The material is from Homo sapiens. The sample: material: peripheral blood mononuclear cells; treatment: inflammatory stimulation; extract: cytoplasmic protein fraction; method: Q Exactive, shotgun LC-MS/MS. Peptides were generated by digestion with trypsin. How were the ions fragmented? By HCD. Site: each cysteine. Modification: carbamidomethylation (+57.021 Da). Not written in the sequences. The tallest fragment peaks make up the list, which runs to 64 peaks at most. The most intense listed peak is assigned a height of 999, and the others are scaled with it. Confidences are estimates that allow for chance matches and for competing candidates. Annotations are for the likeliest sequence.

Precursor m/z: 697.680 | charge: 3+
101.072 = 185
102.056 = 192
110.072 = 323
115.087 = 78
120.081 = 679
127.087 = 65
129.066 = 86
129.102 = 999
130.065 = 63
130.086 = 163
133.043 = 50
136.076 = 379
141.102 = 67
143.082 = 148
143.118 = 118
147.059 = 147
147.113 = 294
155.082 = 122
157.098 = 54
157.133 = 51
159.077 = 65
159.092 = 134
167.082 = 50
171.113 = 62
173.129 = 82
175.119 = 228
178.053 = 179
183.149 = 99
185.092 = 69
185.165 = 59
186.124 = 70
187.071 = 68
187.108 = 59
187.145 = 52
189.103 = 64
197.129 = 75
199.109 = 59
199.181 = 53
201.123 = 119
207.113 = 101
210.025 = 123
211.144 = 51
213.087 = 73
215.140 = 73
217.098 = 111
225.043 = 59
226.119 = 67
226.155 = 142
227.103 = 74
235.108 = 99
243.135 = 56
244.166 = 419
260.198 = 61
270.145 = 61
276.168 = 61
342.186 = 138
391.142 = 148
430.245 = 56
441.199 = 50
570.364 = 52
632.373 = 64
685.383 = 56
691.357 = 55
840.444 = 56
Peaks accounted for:
147.113 → y1+ +K
244.166 → y2+ +P
570.364 → y5+ +VNL
685.383 → y6+ +D
691.357 → y13++
129.102 → y1-H2O+
130.086 → y1-NH3+
226.155 → y2-H2O+
391.142 → b3-H2O+
430.245 → internal PGFK
441.199 → internal PEVD
102.056 → immonium E
120.081 → immonium F
Match: [Carbamyl]-FSMPGFKGEGPEVDVNLPK
P(correct): 90%
Modifications: carbamylation on the N-terminus; Calculated mass: 2090.0143 Da; Matched intensity: 40%; Backbone bonds with an ion: 5 of 18; Neutral mass: 2090.018 Da; Stretches of unproven order: F1-F6, K7-V13, V15-L17